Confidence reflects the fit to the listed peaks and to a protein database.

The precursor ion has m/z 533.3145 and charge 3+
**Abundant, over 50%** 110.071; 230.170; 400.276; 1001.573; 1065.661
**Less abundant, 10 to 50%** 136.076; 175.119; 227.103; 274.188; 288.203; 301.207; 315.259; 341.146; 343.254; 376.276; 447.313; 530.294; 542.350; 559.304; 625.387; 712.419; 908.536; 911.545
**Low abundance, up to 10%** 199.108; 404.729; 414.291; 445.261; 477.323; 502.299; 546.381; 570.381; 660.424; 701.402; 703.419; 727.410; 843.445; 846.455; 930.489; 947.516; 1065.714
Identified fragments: 230.17 tag ion, 400.28 b2, 447.31 y2, 376.28 y1, 301.21 b1, 625.39 b4, 712.42 b5, 341.15 int. PEN, 660.42 y4, 546.38 y3
Top candidate: [TMT6plex]-AVPQSPENVAK[TMT6plex], secure
Modified residues: a TMT 6/10/11-plex tag on the N-terminus and a TMT 6/10/11-plex tag on K11; Elemental formula: C65[13C]8H122N16[15N]2O21; Error: -1.5 ppm; Cleavages seen: 8 of 10; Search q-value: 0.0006; Protein's organism: Homo sapiens

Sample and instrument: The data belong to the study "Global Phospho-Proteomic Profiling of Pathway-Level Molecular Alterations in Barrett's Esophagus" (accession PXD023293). The sample was sourced from Homo sapiens. The sample: material: esophageal biopsy; multiplexed: Barrett's esophagus, paired adjacent normal and non-Barrett's control biopsies. The digestion used trypsin. What were the spectra measured on? Q Exactive HF-X. Fragments with a clear isotope pattern were recalculated as singly charged ions.